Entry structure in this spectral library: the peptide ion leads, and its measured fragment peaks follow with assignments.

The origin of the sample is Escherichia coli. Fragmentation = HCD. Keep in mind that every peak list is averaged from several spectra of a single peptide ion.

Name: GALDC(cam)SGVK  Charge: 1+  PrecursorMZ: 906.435
m/z 84.081 (18.30) imm(K-NH3)
m/z 86.097 (55.05) imm(L/I)
m/z 97.369 (52.16)
m/z 129.066 (9.50) b(2)+
m/z 129.102 (36.81) y(1)-H2O+
m/z 130.086 (10.52)
m/z 133.043 (10.07) imm(C(cam))
m/z 147.113 (37.83) y(1)+
m/z 229.118 (14.27) int(LD)
m/z 242.150 (12.43) b(3)+
m/z 246.181 (10.57) y(2)+
m/z 248.070 (11.21) int(C(cam)S)
m/z 303.203 (53.74) y(3)+
m/z 305.091 (21.52) int(C(cam)SG)
m/z 357.176 (27.55) b(4)+
m/z 376.165 (17.81)
m/z 390.234 (79.82) y(4)+
m/z 402.109 (10.80)
m/z 550.265 (100.00) y(5)+
m/z 661.258 (14.62) b(7)+
m/z 665.290 (33.82) y(6)+
Probability correct: 99%

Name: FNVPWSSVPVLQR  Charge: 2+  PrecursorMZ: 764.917
m/z 110.072 (7.78)
m/z 115.087 (3.08)
m/z 116.071 (6.40)
m/z 120.081 (34.38) imm(F)
m/z 125.071 (7.62)
m/z 127.087 (2.65)
m/z 129.103 (7.14)
m/z 129.845 (4.25)
m/z 129.956 (2.23)
m/z 130.050 (2.53)
m/z 130.066 (2.28)
m/z 130.087 (2.51)
m/z 136.076 (14.56)
m/z 143.118 (5.24)
m/z 147.077 (3.54)
m/z 147.113 (3.98)
m/z 148.061 (6.84)
m/z 155.082 (7.21)
m/z 157.134 (2.83)
m/z 159.092 (6.17) imm(W)
m/z 169.098 (2.42) int(SV-H2O)
m/z 169.134 (8.20)
m/z 171.113 (5.18)
m/z 173.129 (3.60)
m/z 175.119 (10.85) y(1)+
m/z 183.113 (2.50)
m/z 183.150 (11.93)
m/z 185.092 (2.64)
m/z 185.129 (3.52)
m/z 185.165 (4.70) int(VL-CO)
m/z 186.124 (4.20)
m/z 187.108 (2.46) int(SV)
m/z 201.124 (6.88)
m/z 211.144 (14.07)
m/z 212.103 (6.62)
m/z 213.087 (3.28)
m/z 213.124 (3.21)
m/z 213.160 (4.33) int(VL)
m/z 215.139 (11.45)
m/z 217.098 (5.11)
m/z 217.135 (4.72)
m/z 223.156 (3.19)
m/z 226.119 (6.43)
m/z 227.102 (3.29)
m/z 228.135 (2.70)
m/z 229.118 (4.44)
m/z 229.155 (21.88)
m/z 230.114 (6.25)
m/z 234.124 (6.38) a(2)+
m/z 243.134 (2.50)
m/z 244.130 (21.26)
m/z 245.091 (8.88) b(2)-NH3+
m/z 247.129 (9.20)
m/z 251.150 (6.80)
m/z 256.146 (16.21) int(PW-CO)
m/z 261.124 (2.01)
m/z 262.119 (96.97) b(2)+
m/z 284.139 (22.05) int(PW)
m/z 285.131 (4.84)
m/z 300.156 (2.22)
m/z 303.178 (3.43) y(2)+
m/z 308.198 (4.94)
m/z 310.212 (2.94) int(PVL)
m/z 316.166 (3.00)
m/z 325.188 (4.72)
m/z 326.209 (5.83)
m/z 337.224 (2.45)
m/z 357.214 (2.84)
m/z 358.214 (4.99)
m/z 361.188 (7.59) b(3)+
m/z 365.220 (2.28)
m/z 369.214 (4.30)
m/z 371.171 (8.03) int(PWS)
m/z 397.208 (9.20)
m/z 416.262 (3.35) y(3)+
m/z 440.192 (4.42)
m/z 440.252 (4.41)
m/z 458.201 (3.24) int(PWSS)
m/z 461.288 (4.56)
m/z 496.277 (4.33)
m/z 529.277 (4.06)
m/z 539.261 (6.79)
m/z 575.823 (5.95) y(10)-H2O++
m/z 584.828 (19.62) y(10)++
m/z 595.357 (3.70) y(5)-NH3+
m/z 612.384 (50.44) y(5)+
m/z 634.373 (4.81)
m/z 643.330 (6.04)
m/z 711.451 (7.70) y(6)+
m/z 798.486 (17.21) y(7)+
m/z 884.539 (10.58)
m/z 885.522 (61.52) y(8)+
m/z 1071.597 (19.93) y(9)+
m/z 1168.650 (100.00) y(10)+
m/z 1267.713 (3.25) y(11)+
m/z 1282.737 (3.95)
Probability correct: 99%

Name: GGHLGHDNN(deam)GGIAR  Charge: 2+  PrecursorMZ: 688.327
m/z 97.420 (2.45)
m/z 110.072 (37.64) imm(H)
m/z 112.087 (1.16) imm(R-NH3)
m/z 112.385 (4.23)
m/z 124.950 (1.21)
m/z 129.102 (9.17)
m/z 138.066 (1.49)
m/z 141.102 (2.99)
m/z 147.113 (1.37)
m/z 175.119 (16.48) y(1)+
m/z 186.123 (2.33)
m/z 195.088 (1.79) int(GH)
m/z 223.155 (4.34) int(HL-CO)
m/z 224.114 (8.19) a(3)+
m/z 229.129 (2.76) y(2)-NH3+
m/z 234.098 (15.04) b(3)-H2O+
m/z 246.156 (4.94) y(2)+
m/z 251.150 (6.55) int(HL)
m/z 252.109 (100.00) b(3)+
m/z 257.160 (2.56)
m/z 258.144 (4.55)
m/z 337.197 (17.21) a(4)+
m/z 365.193 (24.86) b(4)+
m/z 394.219 (4.30) a(5)+
m/z 404.203 (1.35) b(5)-H2O+
m/z 422.214 (16.87) b(5)+
m/z 423.208 (1.42)
m/z 428.140 (5.30)
m/z 429.143 (6.30)
m/z 445.243 (2.88)
m/z 446.152 (6.84)
m/z 447.152 (9.67)
m/z 473.283 (57.26) y(5)+
m/z 477.723 (7.74) y(9)++
m/z 506.231 (4.74) y(10)++
m/z 509.210 (1.60) b(11)++
m/z 531.278 (7.35) a(6)+
m/z 536.755 (2.11)
m/z 542.302 (3.70)
m/z 550.752 (3.90)
m/z 559.272 (16.33) b(6)+
m/z 562.776 (13.38) y(11)++
m/z 570.298 (5.36)
m/z 588.308 (8.48) y(6)+
m/z 589.302 (1.31) y(6)+ isotope
m/z 600.787 (1.63)
m/z 614.783 (11.71)
m/z 622.793 (1.29) y(12)-NH3++
m/z 623.787 (4.32)
m/z 631.304 (27.76) y(12)++
m/z 642.315 (8.20)
m/z 659.811 (5.17) y(13)++
m/z 660.335 (21.57)
m/z 665.817 (1.92)
m/z 670.319 (13.24)
m/z 670.807 (13.79)
m/z 674.301 (8.33) b(7)+
m/z 678.827 (6.05)
m/z 679.322 (30.61) prec-H2O++
m/z 685.320 (1.77) y(7)-NH3+
m/z 702.350 (26.30) y(7)+
m/z 703.335 (6.92)
m/z 704.325 (5.77)
m/z 788.340 (2.72) b(8)+
m/z 789.329 (1.34)
m/z 806.353 (3.19)
m/z 817.380 (22.81) y(8)+
m/z 945.423 (1.82)
m/z 954.438 (27.26) y(9)+
m/z 962.432 (2.32)
m/z 963.438 (3.38)
m/z 976.406 (1.15)
m/z 994.425 (4.30) y(10)-NH3+
m/z 1011.246 (1.85)
m/z 1011.458 (84.36) y(10)+
m/z 1017.413 (1.55) b(11)+
m/z 1100.501 (7.59)
m/z 1107.511 (1.34) y(11)-NH3+
m/z 1124.542 (28.22) y(11)+
m/z 1201.523 (2.76) b(13)+
Probability correct: 99%